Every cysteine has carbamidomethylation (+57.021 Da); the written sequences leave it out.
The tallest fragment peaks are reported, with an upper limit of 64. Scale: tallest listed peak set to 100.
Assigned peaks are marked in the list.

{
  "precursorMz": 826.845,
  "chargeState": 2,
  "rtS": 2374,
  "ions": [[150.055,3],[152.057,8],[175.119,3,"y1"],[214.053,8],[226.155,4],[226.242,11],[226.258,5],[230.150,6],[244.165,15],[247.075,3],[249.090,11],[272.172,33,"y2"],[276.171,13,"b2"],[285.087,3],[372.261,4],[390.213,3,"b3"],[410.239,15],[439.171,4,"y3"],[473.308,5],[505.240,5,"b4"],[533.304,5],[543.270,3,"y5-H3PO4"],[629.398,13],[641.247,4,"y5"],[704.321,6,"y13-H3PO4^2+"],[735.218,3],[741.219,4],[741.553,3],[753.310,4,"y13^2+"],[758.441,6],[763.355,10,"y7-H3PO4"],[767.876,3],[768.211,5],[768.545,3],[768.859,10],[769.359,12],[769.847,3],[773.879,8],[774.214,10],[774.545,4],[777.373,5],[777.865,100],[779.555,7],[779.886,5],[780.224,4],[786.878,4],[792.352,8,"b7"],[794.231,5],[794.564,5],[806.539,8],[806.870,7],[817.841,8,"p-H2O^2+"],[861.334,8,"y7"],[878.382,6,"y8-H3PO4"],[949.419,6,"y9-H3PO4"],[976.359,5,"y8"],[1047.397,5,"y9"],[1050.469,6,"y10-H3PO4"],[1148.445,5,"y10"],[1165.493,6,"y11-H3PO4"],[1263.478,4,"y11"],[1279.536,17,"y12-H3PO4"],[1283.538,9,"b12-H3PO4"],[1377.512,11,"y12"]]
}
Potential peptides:
- FKNDTADGYAMS[+79.9663]PR (99%)
PTMs: phosphorylation on S12
Molecular formula: C67H102N19O26PS
Bond coverage: 11 of 13
Stretches of unproven order: G8-Y9, A10-M11

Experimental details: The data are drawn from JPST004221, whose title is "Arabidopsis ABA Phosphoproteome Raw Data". The sample material stems from Arabidopsis thaliana. The digestion used trypsin. Instrument = Q Exactive; fragmentation = HCD.